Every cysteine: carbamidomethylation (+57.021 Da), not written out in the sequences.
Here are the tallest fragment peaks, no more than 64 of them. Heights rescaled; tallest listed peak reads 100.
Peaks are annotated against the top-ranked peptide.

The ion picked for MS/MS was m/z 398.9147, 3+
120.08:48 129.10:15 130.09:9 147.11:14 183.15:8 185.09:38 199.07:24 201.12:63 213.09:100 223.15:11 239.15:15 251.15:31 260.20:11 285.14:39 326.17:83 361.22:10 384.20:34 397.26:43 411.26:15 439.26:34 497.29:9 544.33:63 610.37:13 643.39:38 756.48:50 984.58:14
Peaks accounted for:
147.11	y1+ +K
260.20	y2+ +L
397.26	y3+ +H
544.33	y4+ +F
643.39	y5+ +V
756.48	y6+ +L
984.58	y8+ +DI
361.22	y9+++ +P
326.17	b3+ +LPD
439.26	b4+ +I
129.10	y1-H2O+
130.09	y1-NH3+
183.15	a2+
411.26	a4+
185.09	PD-CO internal
213.09	PD internal
223.15	HL-CO internal
251.15	HL internal
285.14	FH internal
384.20	VFH internal
497.29	LVFH internal
120.08	immonium F
Sequence: LPDILVFHLK
Certainty: 99%
Monoisotopic mass: 1193.7172 Da
Mass error: +4.2 ppm
Precursor neutral mass: 1193.722 Da
Residues the ladder does not order: none

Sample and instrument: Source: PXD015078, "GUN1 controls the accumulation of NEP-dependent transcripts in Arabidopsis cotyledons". Organism(s): Arabidopsis thaliana. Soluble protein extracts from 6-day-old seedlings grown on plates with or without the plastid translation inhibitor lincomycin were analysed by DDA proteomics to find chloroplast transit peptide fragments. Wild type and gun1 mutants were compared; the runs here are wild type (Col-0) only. Conditions of this sample: strain: Col-0; genotype: wild type; material: seedlings (cotyledons); treatment: lincomycin; time: 6 days after sowing; extract: soluble protein fraction. Digestion enzyme: trypsin. MS instrument: Q Exactive.